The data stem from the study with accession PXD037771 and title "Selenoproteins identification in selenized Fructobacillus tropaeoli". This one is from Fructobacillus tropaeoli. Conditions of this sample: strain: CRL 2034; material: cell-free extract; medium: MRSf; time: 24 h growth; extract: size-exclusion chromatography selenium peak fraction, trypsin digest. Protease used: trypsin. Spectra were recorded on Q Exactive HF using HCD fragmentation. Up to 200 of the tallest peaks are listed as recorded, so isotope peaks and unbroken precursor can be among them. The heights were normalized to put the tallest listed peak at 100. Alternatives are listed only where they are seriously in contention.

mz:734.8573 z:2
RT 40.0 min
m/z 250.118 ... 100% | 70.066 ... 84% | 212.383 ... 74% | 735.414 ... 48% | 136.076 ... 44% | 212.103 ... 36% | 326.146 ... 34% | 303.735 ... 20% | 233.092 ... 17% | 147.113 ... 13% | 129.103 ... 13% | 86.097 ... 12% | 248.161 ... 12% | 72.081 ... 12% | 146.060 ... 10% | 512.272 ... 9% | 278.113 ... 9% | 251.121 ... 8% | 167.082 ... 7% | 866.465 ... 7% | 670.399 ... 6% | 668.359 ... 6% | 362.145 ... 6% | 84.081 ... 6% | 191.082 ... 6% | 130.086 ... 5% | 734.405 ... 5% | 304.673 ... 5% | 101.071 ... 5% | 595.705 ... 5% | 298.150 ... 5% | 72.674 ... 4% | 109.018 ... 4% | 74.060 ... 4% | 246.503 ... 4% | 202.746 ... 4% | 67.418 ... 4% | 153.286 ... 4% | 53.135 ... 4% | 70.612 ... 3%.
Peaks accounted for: 147.11 [y1 +K], 248.16 [y2 +T], 512.27 [y4 +TY], 668.36 [y6 +GV], 866.47 [y8 +PT], 278.11 [b2 +NY], 129.10 [y1-H2O], 130.09 [y1-NH3], 250.12 [a2], 212.10 [internal PN], 326.15 [internal PNN], 70.07 [immonium P], 72.08 [immonium V], 74.06 [immonium T], 84.08 [immonium K-NH3], 136.08 [immonium Y], 251.12 [a2 iso1]
Leading candidate: NYPNNPTGVTYTK
Assignment confidence: very likely, 90%
Other candidates: nothing close
Mods: none | Molecular formula: C65H97N17O22 | Calculated monoisotopic mass: 1467.6994 Da | Error: +0.4 ppm | Share of listed intensity explained: 60% | Backbone bonds with an ion: 6 of 12 | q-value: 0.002 | Precursor neutral mass: 1467.700 Da | Peptide ends: one end was not made by the enzyme